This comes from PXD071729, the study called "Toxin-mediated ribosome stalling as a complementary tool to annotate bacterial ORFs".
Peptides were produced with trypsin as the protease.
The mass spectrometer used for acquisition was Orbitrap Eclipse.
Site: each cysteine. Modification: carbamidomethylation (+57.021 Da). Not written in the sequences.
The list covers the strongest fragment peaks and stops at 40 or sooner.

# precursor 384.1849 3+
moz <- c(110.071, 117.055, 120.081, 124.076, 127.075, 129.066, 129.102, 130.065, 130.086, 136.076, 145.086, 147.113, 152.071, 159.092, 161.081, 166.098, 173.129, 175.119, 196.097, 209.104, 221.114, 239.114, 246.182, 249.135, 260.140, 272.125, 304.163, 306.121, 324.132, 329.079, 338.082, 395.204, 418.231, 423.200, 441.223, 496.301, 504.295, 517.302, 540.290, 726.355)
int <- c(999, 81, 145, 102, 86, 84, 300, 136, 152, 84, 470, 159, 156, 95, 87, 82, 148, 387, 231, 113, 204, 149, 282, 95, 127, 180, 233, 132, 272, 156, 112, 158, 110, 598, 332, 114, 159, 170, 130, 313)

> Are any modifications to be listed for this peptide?
Negative.

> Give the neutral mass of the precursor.
That works out to 1149.533 Da: (m/z − 1.00728) × 3.

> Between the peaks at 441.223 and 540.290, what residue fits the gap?
A gap of 99.067 fits valine (V), residue mass 99.068.

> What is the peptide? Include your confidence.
{"HTWGEVHER": 0.99}

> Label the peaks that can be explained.
110.071: Imm-H
159.092: Imm-W
175.119: y1
221.114: y3 2+
239.114: b2
304.163: y2
423.200: int GEVH
441.223: y3
540.290: y4
726.355: y6

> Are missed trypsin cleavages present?
None were missed.

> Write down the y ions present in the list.
y1, y2, y3, y4 and y6.

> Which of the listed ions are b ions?
b2.

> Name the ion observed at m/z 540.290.
Assignment for m/z 540.290: y4, i.e. the last 4 residues (VHER), charge 1+.